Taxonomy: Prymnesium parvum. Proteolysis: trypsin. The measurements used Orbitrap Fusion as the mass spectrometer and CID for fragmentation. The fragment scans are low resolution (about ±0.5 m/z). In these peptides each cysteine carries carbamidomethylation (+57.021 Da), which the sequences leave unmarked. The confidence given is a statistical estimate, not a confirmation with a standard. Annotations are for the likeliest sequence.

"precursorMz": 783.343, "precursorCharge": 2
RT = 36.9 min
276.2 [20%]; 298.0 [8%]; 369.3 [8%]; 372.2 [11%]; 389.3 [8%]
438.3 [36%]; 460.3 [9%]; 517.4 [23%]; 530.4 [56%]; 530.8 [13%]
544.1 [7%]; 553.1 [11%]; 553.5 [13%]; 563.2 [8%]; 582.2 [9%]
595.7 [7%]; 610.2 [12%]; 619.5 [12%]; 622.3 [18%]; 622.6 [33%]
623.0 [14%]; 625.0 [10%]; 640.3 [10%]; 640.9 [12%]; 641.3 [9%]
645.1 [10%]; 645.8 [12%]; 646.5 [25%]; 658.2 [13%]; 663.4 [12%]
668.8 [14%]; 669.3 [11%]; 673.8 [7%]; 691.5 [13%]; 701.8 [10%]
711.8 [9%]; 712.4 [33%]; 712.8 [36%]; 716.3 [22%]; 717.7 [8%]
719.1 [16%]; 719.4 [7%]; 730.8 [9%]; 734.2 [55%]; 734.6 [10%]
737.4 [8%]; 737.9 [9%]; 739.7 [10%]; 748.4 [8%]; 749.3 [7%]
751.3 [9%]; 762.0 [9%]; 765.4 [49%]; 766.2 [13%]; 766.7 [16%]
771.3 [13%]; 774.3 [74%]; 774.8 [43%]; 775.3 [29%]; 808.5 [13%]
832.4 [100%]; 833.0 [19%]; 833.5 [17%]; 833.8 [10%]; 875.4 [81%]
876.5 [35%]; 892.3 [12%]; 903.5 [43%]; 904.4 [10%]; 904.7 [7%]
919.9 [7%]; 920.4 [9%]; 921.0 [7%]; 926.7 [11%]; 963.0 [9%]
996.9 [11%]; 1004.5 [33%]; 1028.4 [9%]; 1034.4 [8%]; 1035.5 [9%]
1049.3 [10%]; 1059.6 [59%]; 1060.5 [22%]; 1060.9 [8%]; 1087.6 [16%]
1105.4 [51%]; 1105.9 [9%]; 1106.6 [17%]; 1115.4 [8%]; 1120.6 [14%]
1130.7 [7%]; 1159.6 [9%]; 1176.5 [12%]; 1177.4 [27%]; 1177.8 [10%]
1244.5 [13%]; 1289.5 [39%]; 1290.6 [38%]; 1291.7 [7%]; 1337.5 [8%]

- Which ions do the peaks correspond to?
  y2 (276.2) | y3 (389.3) | y4 (460.3) | y5 (517.4) | y6 (646.5) | y8 (832.4) | y9 (903.5) | y10 (1004.5) | y12 (1176.5) | y13^2 (668.8) | y14^2 (712.8) | b7 (663.4) | b8 (734.2) | b10 (920.4) | b11 (1049.3) | b13 (1177.4) | b6-H2O (544.1) | b8-H2O (716.3) | b4-H2O or y3-NH3 (372.2) | y12-NH3 or b13-H2O (1159.6) | precursor-H2O^2 (774.3) | y9 M+1 (904.4)

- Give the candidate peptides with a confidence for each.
  AASCGDTAGEEGALTR
Conf.: 99%
Other contenders: none

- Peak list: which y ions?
  y2, y3, y4, y5, y6, y8, y9, y10, y12, y13 and y14.